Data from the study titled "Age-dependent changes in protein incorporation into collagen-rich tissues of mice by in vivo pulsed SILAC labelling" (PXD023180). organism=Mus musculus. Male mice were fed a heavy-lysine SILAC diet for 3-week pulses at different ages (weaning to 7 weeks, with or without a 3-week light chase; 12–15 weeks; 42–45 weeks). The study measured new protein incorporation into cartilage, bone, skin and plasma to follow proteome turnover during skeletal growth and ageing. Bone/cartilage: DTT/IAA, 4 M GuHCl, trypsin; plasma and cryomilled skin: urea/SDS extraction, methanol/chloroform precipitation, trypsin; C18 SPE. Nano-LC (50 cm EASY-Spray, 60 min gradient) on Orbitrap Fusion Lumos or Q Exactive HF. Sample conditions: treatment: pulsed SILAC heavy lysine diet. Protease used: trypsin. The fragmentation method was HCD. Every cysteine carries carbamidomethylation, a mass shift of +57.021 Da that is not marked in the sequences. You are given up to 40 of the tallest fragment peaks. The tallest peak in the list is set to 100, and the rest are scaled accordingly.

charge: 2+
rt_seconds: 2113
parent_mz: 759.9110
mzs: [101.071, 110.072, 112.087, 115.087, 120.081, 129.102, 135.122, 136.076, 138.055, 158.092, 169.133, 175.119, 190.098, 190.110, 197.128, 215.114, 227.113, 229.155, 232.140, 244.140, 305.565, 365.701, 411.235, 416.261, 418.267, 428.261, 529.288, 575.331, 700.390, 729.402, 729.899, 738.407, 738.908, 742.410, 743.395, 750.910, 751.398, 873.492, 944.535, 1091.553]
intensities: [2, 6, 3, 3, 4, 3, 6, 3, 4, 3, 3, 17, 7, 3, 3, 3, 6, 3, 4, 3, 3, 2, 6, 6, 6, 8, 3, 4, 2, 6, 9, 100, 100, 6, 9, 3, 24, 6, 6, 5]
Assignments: y1 at 175.119; y2 at 232.140; y4 at 428.261; y5 at 575.331; y8 at 873.492; y9 at 944.535; b2 at 244.140; b10 at 1091.553; y1-NH3 at 158.092; y2-NH3 at 215.114; y4-NH3 at 411.235; b2-NH3 at 227.113; p-H2O²⁺ at 750.910; p-NH3²⁺ at 751.398; immonium Q at 101.071; immonium R-NH3 at 112.087; immonium F at 120.081
Likeliest peptide: SRSSR(+0.98)AGLQFPVGR (fairly confident, 85%)
Mass error: +0.8 ppm
Cleavages seen: 7 of 13
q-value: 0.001
Neutral mass: 1517.807 Da